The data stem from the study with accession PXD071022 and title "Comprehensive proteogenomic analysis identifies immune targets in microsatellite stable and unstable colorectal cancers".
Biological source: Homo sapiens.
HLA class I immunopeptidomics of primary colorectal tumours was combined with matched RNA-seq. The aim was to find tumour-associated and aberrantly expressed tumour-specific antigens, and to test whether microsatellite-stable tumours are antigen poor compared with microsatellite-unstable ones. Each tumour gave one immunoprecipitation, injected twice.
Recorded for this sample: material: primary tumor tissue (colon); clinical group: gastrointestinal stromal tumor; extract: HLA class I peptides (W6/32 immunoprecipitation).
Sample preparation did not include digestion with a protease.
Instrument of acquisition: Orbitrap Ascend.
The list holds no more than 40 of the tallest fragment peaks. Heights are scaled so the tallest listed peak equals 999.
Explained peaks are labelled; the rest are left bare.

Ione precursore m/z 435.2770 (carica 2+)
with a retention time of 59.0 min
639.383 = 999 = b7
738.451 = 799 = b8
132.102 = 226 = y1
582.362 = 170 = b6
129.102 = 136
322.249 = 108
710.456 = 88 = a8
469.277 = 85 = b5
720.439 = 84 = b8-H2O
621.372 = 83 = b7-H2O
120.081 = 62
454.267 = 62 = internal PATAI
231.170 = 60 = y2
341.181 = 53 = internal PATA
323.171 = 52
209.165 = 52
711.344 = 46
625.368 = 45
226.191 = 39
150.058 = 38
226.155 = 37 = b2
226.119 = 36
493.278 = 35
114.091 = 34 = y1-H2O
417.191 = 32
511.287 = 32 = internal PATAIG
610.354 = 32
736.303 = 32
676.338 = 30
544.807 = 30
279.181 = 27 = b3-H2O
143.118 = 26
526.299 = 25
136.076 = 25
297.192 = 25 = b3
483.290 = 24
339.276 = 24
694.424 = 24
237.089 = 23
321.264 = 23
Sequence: KPATAIGVI, 99%
PTMs: none
Theoretical neutral mass: 868.5382 Da
Intensity explained: 74%
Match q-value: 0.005
Taxon: Homo sapiens
Order taken from the database: K1-P2, T4-A5